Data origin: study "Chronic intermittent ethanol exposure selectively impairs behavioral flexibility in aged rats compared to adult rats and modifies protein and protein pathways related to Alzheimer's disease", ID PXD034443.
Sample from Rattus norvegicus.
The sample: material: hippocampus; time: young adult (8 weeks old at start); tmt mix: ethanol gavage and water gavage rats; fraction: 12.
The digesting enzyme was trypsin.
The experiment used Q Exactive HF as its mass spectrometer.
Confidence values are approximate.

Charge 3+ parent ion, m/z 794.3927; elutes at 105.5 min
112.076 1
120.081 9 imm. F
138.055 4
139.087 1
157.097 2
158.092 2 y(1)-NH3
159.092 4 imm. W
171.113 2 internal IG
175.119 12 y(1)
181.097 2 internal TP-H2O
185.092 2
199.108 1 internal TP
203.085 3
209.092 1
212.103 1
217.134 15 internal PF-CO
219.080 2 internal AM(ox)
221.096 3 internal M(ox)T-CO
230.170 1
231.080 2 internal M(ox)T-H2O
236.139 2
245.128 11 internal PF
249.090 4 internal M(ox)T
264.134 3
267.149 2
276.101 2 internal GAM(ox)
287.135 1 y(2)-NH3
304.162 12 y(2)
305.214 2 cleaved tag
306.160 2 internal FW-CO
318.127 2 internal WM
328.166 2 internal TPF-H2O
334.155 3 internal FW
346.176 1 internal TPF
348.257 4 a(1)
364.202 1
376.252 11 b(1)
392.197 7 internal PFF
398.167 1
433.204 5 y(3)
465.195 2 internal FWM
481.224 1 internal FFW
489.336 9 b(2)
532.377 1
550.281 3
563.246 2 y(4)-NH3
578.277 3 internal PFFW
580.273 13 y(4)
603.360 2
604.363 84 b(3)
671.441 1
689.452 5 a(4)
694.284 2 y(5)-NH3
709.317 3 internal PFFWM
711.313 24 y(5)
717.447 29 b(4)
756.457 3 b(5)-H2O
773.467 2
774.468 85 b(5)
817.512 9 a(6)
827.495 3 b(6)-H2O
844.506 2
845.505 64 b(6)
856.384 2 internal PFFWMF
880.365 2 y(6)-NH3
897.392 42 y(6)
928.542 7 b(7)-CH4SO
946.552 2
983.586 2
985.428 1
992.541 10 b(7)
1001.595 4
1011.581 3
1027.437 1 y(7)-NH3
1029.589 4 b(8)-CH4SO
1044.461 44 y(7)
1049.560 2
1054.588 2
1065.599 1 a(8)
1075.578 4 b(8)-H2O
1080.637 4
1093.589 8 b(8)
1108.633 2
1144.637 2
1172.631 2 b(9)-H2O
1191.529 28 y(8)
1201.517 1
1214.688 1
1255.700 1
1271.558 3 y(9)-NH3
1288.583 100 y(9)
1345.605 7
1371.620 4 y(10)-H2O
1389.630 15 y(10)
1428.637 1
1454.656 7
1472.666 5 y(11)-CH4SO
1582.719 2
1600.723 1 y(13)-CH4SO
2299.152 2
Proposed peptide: (tmtpro)-ALDIGAM(ox)TPFFWMFEER
ID confidence: 99%
Chemical formula: C105[13C]7H162N22[15N]2O29S2 | Monoisotopic mass: 2380.1557 Da | Precursor mass error: +0.3 ppm | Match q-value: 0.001 | Specificity: one end was not made by the enzyme